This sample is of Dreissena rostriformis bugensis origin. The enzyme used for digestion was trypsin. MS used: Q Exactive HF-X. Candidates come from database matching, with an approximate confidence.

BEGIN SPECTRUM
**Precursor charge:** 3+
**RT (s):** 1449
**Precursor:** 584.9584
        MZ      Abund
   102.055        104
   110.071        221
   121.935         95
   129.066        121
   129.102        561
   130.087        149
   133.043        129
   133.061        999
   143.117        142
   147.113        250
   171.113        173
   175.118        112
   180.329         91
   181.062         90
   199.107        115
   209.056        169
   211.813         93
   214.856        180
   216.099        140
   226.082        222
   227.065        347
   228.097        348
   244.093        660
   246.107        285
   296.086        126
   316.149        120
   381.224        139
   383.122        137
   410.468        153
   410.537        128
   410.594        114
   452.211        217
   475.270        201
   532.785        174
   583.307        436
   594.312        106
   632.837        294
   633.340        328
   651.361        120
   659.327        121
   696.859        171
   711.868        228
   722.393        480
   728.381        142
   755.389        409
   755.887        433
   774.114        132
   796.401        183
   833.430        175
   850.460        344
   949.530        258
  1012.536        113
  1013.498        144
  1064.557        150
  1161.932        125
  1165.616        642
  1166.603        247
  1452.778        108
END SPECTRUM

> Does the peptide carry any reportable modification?
None.

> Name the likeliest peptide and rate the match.
  DQSSAVTDVQANRPHK (confidence 99%)

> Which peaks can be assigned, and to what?
147.113 (y1) | 381.224 (y3) | 651.361 (y5) | 722.393 (y6) | 850.460 (y7) | 949.530 (y8) | 475.270 (y8++) | 1064.557 (y9) | 532.785 (y9++) | 1165.616 (y10) | 583.307 (y10++) | 632.837 (y11++) | 711.868 (y13++) | 755.389 (y14++) | 244.093 (b2) | 129.102 (y1-H2O) | 130.087 (y1-NH3) | 833.430 (y7-NH3) | 226.082 (b2-H2O) | 227.065 (b2-NH3) | 216.099 (a2) | 143.117 (AV-CO internal) | 171.113 (AV internal) | 228.097 (SSA-H2O internal) | 246.107 (SSA internal) | 316.149 (VTD internal) | 110.071 (imm(H)) | 633.340 (y11++ isotope) | 755.887 (y14++ isotope)

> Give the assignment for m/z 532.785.
It is y9++ at m/z 532.785: the last 9 residues (DVQANRPHK), charge 2+.

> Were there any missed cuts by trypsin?
No, none.